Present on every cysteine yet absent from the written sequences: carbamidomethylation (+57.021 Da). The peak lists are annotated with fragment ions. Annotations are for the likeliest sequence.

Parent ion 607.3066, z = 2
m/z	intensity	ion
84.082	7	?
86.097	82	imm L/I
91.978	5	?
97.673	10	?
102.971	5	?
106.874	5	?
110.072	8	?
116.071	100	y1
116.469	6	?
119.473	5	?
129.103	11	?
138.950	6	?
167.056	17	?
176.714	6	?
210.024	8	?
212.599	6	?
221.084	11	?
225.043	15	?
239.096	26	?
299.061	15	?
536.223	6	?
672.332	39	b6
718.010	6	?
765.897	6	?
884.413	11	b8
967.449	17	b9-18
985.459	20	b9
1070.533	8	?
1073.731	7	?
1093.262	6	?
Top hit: LTRGEDPDTIP
Certainty: probable, 90%
Close rivals: nothing close
PTMs: none
Molecular formula: C51H84N14O20
Monoisotopic mass: 1212.5986 Da
Error: +0.0 ppm
From protein: Uncharacterized protein (LtaPh_2808600, A0A640KKI8)
Location: 486-496
Observed mass: 1212.599 Da
Residues whose order the peaks leave open: L1-D6, P7-D8

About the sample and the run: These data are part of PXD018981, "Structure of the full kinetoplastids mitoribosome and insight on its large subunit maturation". Species listed for the study: Leishmania tarentolae and Trypanosoma cruzi cruzi. Digestion: trypsin. These spectra were measured on Q Exactive.